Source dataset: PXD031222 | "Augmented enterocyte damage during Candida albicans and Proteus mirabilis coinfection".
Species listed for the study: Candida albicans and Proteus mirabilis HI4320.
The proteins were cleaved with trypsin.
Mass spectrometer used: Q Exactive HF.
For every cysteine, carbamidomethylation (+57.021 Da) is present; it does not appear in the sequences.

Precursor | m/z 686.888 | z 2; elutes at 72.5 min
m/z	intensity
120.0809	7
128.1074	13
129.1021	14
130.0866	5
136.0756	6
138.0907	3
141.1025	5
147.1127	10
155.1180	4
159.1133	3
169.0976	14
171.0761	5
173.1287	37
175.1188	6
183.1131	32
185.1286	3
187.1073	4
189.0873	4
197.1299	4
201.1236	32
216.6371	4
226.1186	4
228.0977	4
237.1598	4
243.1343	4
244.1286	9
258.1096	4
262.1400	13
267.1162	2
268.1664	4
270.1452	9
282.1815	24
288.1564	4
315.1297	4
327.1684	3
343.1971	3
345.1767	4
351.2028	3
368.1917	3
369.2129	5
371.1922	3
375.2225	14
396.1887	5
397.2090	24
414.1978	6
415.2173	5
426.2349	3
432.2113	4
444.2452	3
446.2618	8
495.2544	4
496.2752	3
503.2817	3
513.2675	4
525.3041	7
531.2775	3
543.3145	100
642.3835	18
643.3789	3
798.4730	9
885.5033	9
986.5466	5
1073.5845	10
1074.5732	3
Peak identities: 147.1127 y1 +K, 262.1400 y2 +D, 375.2225 y3 +L, 446.2618 y4 +A, 543.3145 y5 +P, 642.3835 y6 +V, 798.4730 y8 +GV, 885.5033 y9 +S, 986.5466 y10 +T, 1073.5845 y11 +S, 201.1236 b2 +VT, 129.1021 y1-H2O, 130.0866 y1-NH3, 244.1286 y2-H2O, 525.3041 y5-H2O, 183.1131 b2-H2O, 282.1815 b3-H2O, 369.2129 b4-H2O, 173.1287 a2, 141.1025 internal-PA-CO, 159.1133 internal-VS-CO, 169.0976 internal-PA, 171.0761 internal-ST-H2O, 185.1286 internal-AL, 187.1073 internal-VS, 189.0873 internal-ST, 197.1299 internal-VP, 268.1664 internal-VPA, 270.1452 internal-TVS-H2O, 288.1564 internal-TVS, 343.1971 internal-SGVV, 345.1767 internal-TSGV, 397.2090 internal-PALD
Candidates, best first:
- VTVSTSGVVPALDK (firm)
Molecular formula: C60H105N15O21 | Bonds covered: 11 of 13 | Source protein: Dual-specificity RNA methyltransferase RlmN (rlmN, B4EZT6) | Location: 217-230 | Organism: Proteus mirabilis